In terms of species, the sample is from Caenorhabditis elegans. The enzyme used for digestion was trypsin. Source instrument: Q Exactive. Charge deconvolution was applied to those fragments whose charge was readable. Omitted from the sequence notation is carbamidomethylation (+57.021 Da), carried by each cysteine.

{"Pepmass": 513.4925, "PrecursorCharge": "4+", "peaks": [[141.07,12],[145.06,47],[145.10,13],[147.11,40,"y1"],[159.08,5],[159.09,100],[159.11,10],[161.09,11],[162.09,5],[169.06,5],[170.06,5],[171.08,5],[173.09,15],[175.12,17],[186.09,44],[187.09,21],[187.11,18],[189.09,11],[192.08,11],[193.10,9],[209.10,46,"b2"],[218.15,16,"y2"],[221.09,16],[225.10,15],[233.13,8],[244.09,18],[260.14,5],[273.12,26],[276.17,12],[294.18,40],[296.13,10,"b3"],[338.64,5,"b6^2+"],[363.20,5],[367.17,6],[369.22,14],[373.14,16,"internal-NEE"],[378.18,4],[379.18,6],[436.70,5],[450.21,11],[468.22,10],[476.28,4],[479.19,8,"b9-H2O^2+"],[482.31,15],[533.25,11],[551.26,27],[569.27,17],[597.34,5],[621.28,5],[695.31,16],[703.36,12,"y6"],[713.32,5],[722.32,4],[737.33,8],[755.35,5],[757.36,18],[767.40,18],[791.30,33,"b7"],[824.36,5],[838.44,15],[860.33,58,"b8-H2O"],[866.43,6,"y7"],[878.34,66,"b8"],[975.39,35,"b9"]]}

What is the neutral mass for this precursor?
2049.941 Da = 4 × (m/z − 1.00728).

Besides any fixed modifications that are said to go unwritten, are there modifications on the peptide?
No modifications to list.

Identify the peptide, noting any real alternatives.
AHSHDQDSPLPYNEEIAK [very strong]

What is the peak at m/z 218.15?
The peak at m/z 218.15 is y2: the last 2 residues (AK), charge 1+.

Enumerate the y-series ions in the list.
y1, y2, y6 and y7.

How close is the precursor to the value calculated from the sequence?
Theory gives m/z 513.4921; the error is then +0.8 ppm.

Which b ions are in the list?
b2, b3, b6, b7, b8 and b9.